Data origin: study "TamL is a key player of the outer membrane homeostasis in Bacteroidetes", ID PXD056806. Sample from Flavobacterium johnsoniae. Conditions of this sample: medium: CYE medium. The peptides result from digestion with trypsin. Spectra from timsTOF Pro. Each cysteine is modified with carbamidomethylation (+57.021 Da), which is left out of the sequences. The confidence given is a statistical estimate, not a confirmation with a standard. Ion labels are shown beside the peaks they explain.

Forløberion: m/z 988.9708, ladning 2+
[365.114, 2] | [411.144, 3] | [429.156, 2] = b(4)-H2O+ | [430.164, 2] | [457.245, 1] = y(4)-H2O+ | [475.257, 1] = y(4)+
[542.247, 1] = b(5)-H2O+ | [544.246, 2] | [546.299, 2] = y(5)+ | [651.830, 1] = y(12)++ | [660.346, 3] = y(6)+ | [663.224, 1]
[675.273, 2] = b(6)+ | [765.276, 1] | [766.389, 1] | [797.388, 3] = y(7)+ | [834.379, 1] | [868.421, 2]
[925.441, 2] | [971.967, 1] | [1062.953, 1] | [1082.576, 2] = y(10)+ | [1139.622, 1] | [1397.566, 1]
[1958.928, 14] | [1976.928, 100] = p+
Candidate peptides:
- ESETIDYGTIAHNADGKR, 90%
Elemental formula: C82H129N25O32; Share of listed intensity explained: 77%; Cleavages seen: 6 of 17; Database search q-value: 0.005; Species: Flavobacterium johnsoniae; Measured neutral mass: 1975.927 Da; Specificity: one end was not made by the enzyme